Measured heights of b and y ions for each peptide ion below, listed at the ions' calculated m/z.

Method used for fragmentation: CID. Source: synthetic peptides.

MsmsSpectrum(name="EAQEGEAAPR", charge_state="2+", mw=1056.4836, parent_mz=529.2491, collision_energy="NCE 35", moz=np.array([175.119,201.087,272.148,272.172,329.146,343.209,365.180,414.246,429.209,458.188,515.210,543.289,600.310,644.252,715.289,729.353,786.326,857.411,883.379,928.448]), abundance=np.array([58,22,1000,1000,54,634,6,492,172,122,28,126,582,58,110,301,192,39,27,2]), assignment=["y1","b2","y5(2+)","y2","b3","y3","y7(2+)","y4","y8(2+)","b4","b5","y5","y6","b6","b7","y7","b8","y8","b9","y9"])

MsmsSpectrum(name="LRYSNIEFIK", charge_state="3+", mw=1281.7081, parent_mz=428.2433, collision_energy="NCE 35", moz=np.array([147.113,204.136,217.132,260.197,268.658,270.192,317.669,325.200,374.211,382.221,407.265,433.256,438.732,507.269,512.267,520.288,536.308,568.809,585.319,634.331,649.392,747.415,763.435,850.467,876.457,1023.526]), abundance=np.array([69,11,6,57,31,33,136,200,457,40,626,9,60,18,52,54,1000,61,24,351,144,59,24,2,5,13]), assignment=["y1","y3(2+)","b3(2+)","y2","y4(2+)","b2","b5(2+)","y5(2+)","b6(2+)","y6(2+)","y3","b3","b7(2+)","y8(2+)","b8(2+)","b4","y4","b9(2+)","y9(2+)","b5","y5","b6","y6","y7","b7","b8"])

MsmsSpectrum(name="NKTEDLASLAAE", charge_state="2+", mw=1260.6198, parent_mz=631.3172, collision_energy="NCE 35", moz=np.array([219.098,243.145,290.135,344.193,351.177,386.695,403.219,430.211,473.235,486.753,490.251,522.272,557.791,561.288,574.296,588.262,674.372,701.346,772.384,789.399,859.416,918.441,972.500,1019.489,1043.537,1114.574,1147.584]), abundance=np.array([255,57,150,28,2,11,124,16,96,136,622,990,1000,390,54,139,111,452,974,78,239,50,531,182,812,371,9]), assignment=["y2","b2","y3","b3","b6(2+)","b7(2+)","y4","b8(2+)","b4","b9(2+)","y5","b10(2+)","b11(2+)","y6","y11(2+)","b5","y7","b6","b7","y8","b8","y9","b9","y10","b10","b11","y11"])

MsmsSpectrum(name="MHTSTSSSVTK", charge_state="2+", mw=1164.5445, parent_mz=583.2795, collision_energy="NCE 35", moz=np.array([248.160,261.150,269.107,323.137,347.229,355.190,370.154,410.169,434.261,449.230,457.186,510.227,517.759,521.293,558.234,608.325,645.266,709.373,732.298,796.405,819.330,897.452,918.399,1019.446,1034.511]), abundance=np.array([66,24,630,16,14,103,163,10,182,77,77,171,263,76,219,70,22,97,56,348,37,1000,52,142,41]), assignment=["y2","y5(2+)","b2","b6(2+)","y3","y7(2+)","b3","b8(2+)","y4","y9(2+)","b4","b10(2+)","y10(2+)","y5","b5","y6","b6","y7","b7","y8","b8","y9","b9","b10","y10"])

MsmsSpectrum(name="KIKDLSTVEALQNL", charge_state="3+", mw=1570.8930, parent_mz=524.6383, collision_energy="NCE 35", moz=np.array([242.186,243.158,246.145,343.216,370.281,374.203,443.274,485.308,487.287,543.314,558.325,598.392,599.856,663.885,665.864,685.424,687.367,720.906,786.436,786.472,885.540,887.483,974.515,1014.583,1085.620,1087.599,1198.704]), abundance=np.array([13,14,68,8,19,22,120,26,26,99,10,10,271,267,22,16,17,1000,4,4,2,2,1,1,2,1,1]), assignment=["b2","b4(2+)","y2","b6(2+)","b3","y3","b8(2+)","b4","y4","b10(2+)","y5","b5","b11(2+)","b12(2+)","y12(2+)","b6","y6","b13(2+)","y7","b7","b8","y8","y9","b9","b10","y10","b11"])